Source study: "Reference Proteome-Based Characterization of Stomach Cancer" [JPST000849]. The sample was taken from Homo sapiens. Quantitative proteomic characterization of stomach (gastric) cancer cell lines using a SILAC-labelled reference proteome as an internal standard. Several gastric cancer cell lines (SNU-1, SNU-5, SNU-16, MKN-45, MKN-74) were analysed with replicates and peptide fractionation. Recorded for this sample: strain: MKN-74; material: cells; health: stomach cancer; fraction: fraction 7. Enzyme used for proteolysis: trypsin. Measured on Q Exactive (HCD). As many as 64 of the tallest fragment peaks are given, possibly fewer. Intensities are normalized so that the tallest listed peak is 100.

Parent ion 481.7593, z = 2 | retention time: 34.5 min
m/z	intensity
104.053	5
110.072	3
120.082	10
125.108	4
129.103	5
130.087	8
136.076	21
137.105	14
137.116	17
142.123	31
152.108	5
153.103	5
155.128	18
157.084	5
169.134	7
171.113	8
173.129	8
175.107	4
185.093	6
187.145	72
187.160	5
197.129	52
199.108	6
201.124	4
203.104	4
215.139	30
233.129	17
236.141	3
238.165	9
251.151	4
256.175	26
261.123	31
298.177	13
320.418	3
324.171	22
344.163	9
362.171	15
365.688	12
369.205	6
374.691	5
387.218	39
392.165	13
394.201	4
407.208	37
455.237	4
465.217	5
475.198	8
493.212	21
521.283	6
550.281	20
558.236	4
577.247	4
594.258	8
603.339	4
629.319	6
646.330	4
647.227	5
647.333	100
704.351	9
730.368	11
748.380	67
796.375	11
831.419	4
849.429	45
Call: ITTPYMTK[Label:13C(6)15N(2)]
Confidence: 0.99
Mods: a heavy SILAC label on K8
Chemical formula: C37[13C]6H71N7[15N]2O13S
Theoretical neutral mass: 961.5034 Da
Source protein: DNA-directed RNA polymerases I, II, and III subunit RPABC2 (POLR2F, P61218)
Residues: 52-59
Observed mass: 961.504 Da
Assigned peaks: {"104.053": "immonium M", "136.076": "immonium Y", "137.116": "y1-H2O", "155.128": "y1", "171.113": "TP-CO internal", "175.107": "TT-CO internal", "185.093": "TT-H2O internal", "187.145": "a2", "197.129": "b2-H2O", "199.108": "TP internal", "203.104": "TT internal", "215.139": "b2", "233.129": "PY-CO internal", "238.165": "y2-H2O", "256.175": "y2", "261.123": "PY internal", "298.177": "b3-H2O", "324.171": "y5^2+", "344.163": "TPY-H2O internal", "362.171": "TPY internal", "365.688": "y6-H2O^2+", "369.205": "y3-H2O", "374.691": "y6^2+", "387.218": "y3", "392.165": "PYM internal", "493.212": "TPYM internal", "550.281": "y4", "629.319": "y5-H2O", "647.333": "y5", "730.368": "y6-H2O", "748.380": "y6", "831.419": "y7-H2O", "849.429": "y7"}